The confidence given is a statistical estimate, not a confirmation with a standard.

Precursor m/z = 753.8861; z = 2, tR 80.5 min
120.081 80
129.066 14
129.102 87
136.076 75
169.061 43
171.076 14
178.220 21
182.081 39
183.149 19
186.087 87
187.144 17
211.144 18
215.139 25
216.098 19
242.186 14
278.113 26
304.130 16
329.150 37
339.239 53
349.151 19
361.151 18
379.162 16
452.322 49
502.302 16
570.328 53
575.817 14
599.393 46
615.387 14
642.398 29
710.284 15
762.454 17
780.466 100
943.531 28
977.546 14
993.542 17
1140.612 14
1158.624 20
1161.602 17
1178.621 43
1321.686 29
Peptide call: GQYNTYPIKLFY
How sure: confident, 99%
Alternatives: -
Mods: none
Formula: C74H103N15O19
Explained intensity: 77%
Cleavages seen: 7 of 11
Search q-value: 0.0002
From protein: Protein transport protein Sec61 subunit alpha isoform 1 (SEC61A1, P61619)
Location: 274-285
Species: Homo sapiens
Order not shown by the fragments: G1-Q2, N4-T5, P7-I8, K9-L10
What each peak is: y1 182.081; y2 329.150; y4 570.328; y6 780.466; y7 943.531; y9 1158.624; y10 1321.686; b2 186.087; b3 349.151; b10 1178.621; y9-H2O 1140.612; b2-NH3 169.061; b6-NH3 710.284; b10-NH3 1161.602; internal PI-CO 183.149; internal PI 211.144; internal NT 216.098; internal IK 242.186; internal YN 278.113; internal PIK 339.239; internal YNT-H2O 361.151; internal YNT 379.162; internal PIKL 452.322; internal YPIK 502.302; internal PIKLF 599.393; immonium F 120.081; immonium Y 136.076

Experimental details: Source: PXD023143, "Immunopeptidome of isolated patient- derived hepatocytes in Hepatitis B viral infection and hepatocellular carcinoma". The sample analysed here came from Homo sapiens. Sample conditions: extract: HLA-I bound peptides (immunoprecipitation). No digest: the peptides were measured without adding a protease. MS/MS on Orbitrap Fusion Lumos, fragmentation by HCD.